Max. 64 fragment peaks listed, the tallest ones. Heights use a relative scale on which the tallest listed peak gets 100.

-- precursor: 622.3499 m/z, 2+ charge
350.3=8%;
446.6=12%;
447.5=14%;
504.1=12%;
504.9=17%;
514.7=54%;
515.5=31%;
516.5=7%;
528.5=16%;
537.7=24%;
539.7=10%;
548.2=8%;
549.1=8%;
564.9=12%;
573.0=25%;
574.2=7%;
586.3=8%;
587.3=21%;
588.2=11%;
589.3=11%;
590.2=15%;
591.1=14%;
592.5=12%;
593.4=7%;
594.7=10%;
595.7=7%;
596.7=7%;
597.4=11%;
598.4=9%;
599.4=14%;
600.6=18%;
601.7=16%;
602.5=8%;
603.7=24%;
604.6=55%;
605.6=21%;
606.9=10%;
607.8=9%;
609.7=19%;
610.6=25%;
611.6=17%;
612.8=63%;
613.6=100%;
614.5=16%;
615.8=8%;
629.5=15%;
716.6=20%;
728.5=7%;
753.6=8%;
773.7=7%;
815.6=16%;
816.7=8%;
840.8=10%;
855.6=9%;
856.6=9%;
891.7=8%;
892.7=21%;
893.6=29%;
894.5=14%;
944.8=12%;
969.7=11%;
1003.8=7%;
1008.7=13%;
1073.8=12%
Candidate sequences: {"VAEEVEAQLKK": 0.99}
Calculated monoisotopic mass: 1242.6820 Da | Error: +2.6 ppm | Intensity explained: 26% | Backbone bonds with an ion: 9 of 10 | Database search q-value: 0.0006 | Neutral mass: 1242.685 Da | Order taken from the database: none
Annotation: y5 = 587.3, y6 = 716.6, y7 = 815.6, y8 = 944.8, y9 = 1073.8, y9^2+ = 537.7, y10^2+ = 573.0, b7 = 728.5, b8 = 856.6, b9 = 969.7, b5 or y9-18^2+ = 528.5, p-18^2+ = 613.6, y7 M+1 = 816.7

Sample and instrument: The sample is from Selaginella moellendorffii. Sample details: run type: fraction series; material: green tissue; extract: native protein extract, size exclusion chromatography; fraction: SEC fraction 23. Proteolytic enzyme: trypsin. MS instrument: Orbitrap Fusion Lumos. Fragment m/z values are accurate only to about 0.5.